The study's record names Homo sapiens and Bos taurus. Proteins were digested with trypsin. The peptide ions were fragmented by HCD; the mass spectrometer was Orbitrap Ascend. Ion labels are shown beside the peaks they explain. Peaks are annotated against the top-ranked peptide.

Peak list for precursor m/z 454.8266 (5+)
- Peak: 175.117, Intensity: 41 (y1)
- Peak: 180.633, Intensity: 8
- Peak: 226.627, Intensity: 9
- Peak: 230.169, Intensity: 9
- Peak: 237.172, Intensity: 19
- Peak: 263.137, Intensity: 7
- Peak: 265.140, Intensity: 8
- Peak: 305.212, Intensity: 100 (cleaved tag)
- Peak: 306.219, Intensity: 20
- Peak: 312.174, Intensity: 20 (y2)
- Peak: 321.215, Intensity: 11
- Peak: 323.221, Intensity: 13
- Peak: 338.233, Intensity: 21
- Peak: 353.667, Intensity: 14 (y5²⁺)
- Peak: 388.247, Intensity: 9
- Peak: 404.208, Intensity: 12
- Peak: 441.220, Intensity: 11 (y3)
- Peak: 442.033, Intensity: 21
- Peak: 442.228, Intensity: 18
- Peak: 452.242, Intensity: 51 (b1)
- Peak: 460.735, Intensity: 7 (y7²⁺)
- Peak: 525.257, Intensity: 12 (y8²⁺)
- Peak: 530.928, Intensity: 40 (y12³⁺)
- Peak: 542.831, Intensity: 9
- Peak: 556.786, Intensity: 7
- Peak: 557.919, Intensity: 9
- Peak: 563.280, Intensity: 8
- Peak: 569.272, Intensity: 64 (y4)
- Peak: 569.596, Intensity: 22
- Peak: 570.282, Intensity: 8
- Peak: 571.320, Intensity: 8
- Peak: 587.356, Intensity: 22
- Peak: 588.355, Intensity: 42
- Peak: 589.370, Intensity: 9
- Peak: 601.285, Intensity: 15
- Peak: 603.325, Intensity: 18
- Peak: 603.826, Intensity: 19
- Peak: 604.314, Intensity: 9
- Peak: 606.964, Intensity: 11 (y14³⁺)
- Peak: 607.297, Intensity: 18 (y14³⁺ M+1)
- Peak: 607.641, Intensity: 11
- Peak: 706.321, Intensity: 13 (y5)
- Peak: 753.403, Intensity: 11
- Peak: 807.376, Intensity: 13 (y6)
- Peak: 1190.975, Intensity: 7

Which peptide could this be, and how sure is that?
{"[TMTpro]-M[Oxidation]IDERQQELTHQEHR": "very strong"}